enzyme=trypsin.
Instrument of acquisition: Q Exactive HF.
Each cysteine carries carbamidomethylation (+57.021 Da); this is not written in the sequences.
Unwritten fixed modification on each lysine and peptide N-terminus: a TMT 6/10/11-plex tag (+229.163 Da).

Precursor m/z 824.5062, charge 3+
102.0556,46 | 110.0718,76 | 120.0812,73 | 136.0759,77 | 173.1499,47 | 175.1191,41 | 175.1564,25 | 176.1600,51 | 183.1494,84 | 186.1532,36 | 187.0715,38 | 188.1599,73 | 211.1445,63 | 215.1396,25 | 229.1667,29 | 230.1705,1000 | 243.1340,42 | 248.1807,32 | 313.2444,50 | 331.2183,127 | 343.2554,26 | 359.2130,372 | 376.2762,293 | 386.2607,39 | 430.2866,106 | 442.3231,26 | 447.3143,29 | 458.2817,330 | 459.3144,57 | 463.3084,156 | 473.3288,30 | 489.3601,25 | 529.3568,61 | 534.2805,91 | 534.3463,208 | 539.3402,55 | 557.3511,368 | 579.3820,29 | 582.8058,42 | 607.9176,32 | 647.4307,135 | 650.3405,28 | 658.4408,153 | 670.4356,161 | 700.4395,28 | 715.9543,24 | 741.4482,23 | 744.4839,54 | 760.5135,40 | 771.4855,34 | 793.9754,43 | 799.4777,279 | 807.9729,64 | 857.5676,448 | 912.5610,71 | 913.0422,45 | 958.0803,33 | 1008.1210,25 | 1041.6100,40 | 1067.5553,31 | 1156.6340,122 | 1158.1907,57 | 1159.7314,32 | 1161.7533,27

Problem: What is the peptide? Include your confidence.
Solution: EVVIEIEDTKPLLASK
Confidence in the match: very strong, 99%

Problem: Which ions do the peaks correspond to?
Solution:
intact tag: 230.1705
y6+: 857.5676
b1+: 359.2130
b3+: 557.3511
b2+: 458.2817
y1+: 376.2762
b5+: 799.4777
y3+: 534.3463
b4+: 670.4356
y2+: 463.3084
y8++: 658.4408
y4+: 647.4307
a1+: 331.2183
b8+: 1156.6340
a2+: 430.2866
internal-PL-CO: 183.1494
b6+: 912.5610
b10++: 807.9729
internal-PL: 211.1445
a3+: 529.3568
internal-TK: 459.3144
b3-H2O+: 539.3402
imm(E): 102.0556
b12++: 913.0422
internal-IE: 243.1340
y5+: 760.5135
b7+: 1041.6100
a5+: 771.4855
y13++: 958.0803
y7++: 607.9176
internal-IE-CO: 215.1396
y9++: 715.9543

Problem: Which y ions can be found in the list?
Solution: y1, y2, y3, y4, y5, y6, y7, y8, y9 and y13.

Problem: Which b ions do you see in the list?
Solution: b1, b2, b3, b4, b5, b6, b7, b8, b10 and b12.

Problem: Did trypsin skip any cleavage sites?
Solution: Zero missed sites.

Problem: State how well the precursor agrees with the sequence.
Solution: Since the calculated m/z is 824.5028, the error works out to +4.1 ppm.